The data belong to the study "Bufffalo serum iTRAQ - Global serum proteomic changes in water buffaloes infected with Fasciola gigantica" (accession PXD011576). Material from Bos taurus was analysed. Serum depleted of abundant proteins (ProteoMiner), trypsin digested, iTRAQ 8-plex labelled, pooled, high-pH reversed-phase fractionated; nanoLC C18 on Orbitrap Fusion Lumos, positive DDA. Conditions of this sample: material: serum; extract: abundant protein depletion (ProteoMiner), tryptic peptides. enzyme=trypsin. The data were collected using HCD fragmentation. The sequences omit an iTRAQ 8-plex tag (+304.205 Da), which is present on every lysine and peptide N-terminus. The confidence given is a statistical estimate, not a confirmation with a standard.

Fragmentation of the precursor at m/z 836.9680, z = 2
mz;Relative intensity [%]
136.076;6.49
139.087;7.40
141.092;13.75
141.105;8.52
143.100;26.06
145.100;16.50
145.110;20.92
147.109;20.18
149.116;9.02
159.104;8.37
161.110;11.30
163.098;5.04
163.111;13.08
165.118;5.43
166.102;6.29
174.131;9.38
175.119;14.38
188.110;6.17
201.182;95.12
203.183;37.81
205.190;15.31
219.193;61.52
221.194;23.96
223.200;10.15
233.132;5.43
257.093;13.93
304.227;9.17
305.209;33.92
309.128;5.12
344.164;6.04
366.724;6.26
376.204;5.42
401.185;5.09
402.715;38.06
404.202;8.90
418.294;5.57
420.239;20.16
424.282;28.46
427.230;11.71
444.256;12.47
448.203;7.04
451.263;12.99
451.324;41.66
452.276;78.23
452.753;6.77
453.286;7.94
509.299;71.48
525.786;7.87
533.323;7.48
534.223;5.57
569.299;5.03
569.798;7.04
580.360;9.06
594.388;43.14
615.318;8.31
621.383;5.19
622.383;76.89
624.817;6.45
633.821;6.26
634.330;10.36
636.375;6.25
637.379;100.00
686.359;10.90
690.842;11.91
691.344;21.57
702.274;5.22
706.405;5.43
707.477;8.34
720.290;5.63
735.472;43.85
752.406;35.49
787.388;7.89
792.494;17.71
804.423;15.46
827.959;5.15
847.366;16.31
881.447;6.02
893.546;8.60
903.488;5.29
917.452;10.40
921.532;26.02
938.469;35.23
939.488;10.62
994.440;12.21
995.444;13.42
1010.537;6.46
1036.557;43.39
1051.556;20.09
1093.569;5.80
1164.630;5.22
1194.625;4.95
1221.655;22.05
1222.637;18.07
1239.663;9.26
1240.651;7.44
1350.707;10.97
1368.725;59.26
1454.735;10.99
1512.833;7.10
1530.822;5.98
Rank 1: FGLLGEDGEK
Est. probability: 0.99
Competing matches: -
Mods: only the fixed ones
Backbone bonds with an ion: 9 of 9
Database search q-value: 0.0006
Residues whose order the peaks leave open: none
Annotated peaks: 305.209 is tag ion, 424.282 is a1+, 451.324 is y1+, 452.276 is b1+, 509.299 is b2+, 580.360 is y2+, 594.388 is a3+, 622.383 is b3+, 637.379 is y3+, 707.477 is a4+, 735.472 is b4+, 752.406 is y4+, 792.494 is b5+, 827.959 is precursor-H2O++, 881.447 is y5+, 921.532 is b6+, 938.469 is y6+, 1036.557 is b7+, 1051.556 is y7+, 1093.569 is b8+, 1164.630 is y8+, 1194.625 is a9+, 1221.655 is y9+, 1222.637 is b9+